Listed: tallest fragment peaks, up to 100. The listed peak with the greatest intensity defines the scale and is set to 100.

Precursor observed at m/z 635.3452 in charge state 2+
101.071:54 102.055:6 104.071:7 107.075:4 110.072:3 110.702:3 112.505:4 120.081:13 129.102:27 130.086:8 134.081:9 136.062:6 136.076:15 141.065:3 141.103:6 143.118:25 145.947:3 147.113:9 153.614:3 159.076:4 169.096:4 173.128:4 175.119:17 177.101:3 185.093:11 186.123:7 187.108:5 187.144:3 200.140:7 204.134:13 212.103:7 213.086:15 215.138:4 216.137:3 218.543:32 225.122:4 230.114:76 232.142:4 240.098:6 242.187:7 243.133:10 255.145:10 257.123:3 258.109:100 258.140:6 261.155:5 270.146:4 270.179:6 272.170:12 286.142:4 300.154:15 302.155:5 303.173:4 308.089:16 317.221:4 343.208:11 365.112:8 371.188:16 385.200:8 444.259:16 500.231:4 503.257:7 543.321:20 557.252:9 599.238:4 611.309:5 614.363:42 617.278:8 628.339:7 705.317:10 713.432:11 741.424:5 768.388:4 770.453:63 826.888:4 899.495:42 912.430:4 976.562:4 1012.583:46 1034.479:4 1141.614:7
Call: (cam)-AELEGVAVTAPR
Reliability: fair, 70%
Other possibilities: AE(cam)LEGVAVTAPR, speculative, 15%
Positional isomers that this scan does not fully resolve.
Source protein: Coiled-coil domain-containing protein 9 (CCDC9, Q9Y3X0)
Protein's organism: Homo sapiens
Assigned peaks, taking the likeliest candidate: y1 (175.119); y2 (272.170); y3 (343.208); y4 (444.259); y5 (543.321); y6 (614.363); y7 (713.432); y8 (770.453); y9 (899.495); y10 (1012.583); y11 (1141.614); b2 (258.109); b3 (371.188); b4 (500.231); b5 (557.252); y2-NH3 (255.145); b2-H2O (240.098); a1 (101.071); a2 (230.114); internal AP-CO (141.103); internal AP (169.096); internal EL-CO (215.138); internal EL-H2O (225.122); internal EL (243.133); internal TAP (270.146); internal VAV (270.179); internal EGV (286.142); internal LEG (300.154); imm E (102.055)

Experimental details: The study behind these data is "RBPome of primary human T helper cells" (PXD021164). Organism(s): Homo sapiens. Recorded for this sample: material: CD4+ T helper cells (TH0 culture); treatment: UV crosslinking; extract: oligo-dT RNA interactome capture eluate, RNase treated. Proteolytic enzyme: trypsin. Note that the data were acquired on Q Exactive HF with HCD fragmentation.